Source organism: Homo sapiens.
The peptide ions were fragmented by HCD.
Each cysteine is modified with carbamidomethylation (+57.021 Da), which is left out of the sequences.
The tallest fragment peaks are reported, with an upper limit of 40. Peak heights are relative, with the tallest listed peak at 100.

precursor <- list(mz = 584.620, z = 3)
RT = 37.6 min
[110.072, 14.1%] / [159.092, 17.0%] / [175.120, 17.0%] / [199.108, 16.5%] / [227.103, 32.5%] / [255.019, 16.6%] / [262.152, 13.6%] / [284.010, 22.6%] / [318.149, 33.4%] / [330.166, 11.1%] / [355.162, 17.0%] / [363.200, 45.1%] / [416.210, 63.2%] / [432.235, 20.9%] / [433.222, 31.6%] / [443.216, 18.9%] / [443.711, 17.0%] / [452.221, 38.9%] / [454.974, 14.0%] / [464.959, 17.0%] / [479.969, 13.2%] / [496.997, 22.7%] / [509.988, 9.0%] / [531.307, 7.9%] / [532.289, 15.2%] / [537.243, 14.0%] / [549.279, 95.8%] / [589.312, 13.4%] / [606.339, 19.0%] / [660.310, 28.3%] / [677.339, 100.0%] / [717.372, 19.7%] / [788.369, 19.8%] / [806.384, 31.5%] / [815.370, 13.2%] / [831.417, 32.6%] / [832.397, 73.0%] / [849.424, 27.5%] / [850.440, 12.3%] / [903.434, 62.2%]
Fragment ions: y1 +R (175.12), y2 +S (262.15), y3 +T (363.20), y4 +W (549.28), y5 +Q (677.34), y6 +E (806.38), y7 +P (903.43), y7++ (452.22), b6 (606.34), b8 +QD (849.42), y5-NH3 (660.31), y5-H2O++ (330.17), y6-H2O (788.37), y7-H2O++ (443.22), y7-NH3++ (443.71), b4-H2O (432.24), b4-NH3 (433.22), b5-H2O (531.31), b5-NH3 (532.29), b6-NH3 (589.31), b7-NH3 (717.37), b8-H2O (831.42), b8-NH3 (832.40), b8-H2O++ (416.21), internal PE-CO (199.11), internal PE (227.10), internal PEQ (355.16), imm H (110.07), imm W (159.09)
Proposed sequence: QAIHVGQDPEQWTSR 0.99
Modifications: none
Elemental formula: C75H114N24O25
Cleavages seen: 8 of 14
Protein match: Cystathionine gamma-lyase (CTH, P32929)
Residues: 21-35
Species: Homo sapiens
Measured neutral mass: 1750.838 Da
Residues the ladder does not order: Q1-G6, Q7-D8